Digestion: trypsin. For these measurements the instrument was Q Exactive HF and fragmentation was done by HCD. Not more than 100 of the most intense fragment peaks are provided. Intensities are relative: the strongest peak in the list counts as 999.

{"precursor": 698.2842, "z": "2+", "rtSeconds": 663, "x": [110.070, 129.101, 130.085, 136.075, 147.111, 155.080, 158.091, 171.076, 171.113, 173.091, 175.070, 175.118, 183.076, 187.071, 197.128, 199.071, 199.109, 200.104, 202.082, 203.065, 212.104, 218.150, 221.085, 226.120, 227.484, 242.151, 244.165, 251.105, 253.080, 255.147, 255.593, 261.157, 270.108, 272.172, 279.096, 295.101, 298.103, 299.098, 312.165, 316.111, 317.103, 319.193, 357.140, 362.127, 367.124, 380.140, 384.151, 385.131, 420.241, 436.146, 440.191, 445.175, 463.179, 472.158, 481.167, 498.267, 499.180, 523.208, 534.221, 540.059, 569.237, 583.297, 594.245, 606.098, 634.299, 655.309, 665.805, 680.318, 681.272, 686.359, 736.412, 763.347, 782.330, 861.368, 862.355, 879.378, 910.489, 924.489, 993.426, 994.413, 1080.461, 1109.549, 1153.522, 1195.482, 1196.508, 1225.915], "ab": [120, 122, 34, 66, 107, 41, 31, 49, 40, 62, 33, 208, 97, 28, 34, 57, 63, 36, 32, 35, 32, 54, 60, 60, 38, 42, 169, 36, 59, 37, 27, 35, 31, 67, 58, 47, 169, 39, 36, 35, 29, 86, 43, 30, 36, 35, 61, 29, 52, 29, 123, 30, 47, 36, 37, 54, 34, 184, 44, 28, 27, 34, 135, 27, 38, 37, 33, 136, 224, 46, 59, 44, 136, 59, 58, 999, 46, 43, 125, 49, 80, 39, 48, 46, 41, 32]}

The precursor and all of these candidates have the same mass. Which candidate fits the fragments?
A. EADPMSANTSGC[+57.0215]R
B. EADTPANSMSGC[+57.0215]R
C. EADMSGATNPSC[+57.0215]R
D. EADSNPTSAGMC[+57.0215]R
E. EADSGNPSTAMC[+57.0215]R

Final answer: D, EADSNPTSAGMC[+57.0215]R. The b and y ion matches total 4 for A, 4 for B, 4 for C, 11 for D and 5 for E.

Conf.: firm
Peak assignments: 158.091 is y1-NH3 | 171.113 is PT-CO internal | 173.091 is a2 | 175.070 is DS-CO internal | 175.118 is y1 | 183.076 is b2-H2O | 187.071 is AD internal | 199.109 is PT internal | 202.082 is SN internal | 203.065 is DS internal | 212.104 is NP internal | 298.103 is b3-H2O | 316.111 is b3 | 385.131 is b4-H2O | 440.191 is y8++ | 499.180 is b5-H2O | 523.208 is y4 | 594.245 is y5 | 681.272 is y6 | 782.330 is y7 | 861.368 is y8-H2O | 862.355 is y8-NH3 | 879.378 is y8 | 993.426 is y9 | 1080.461 is y10 | 1195.482 is y11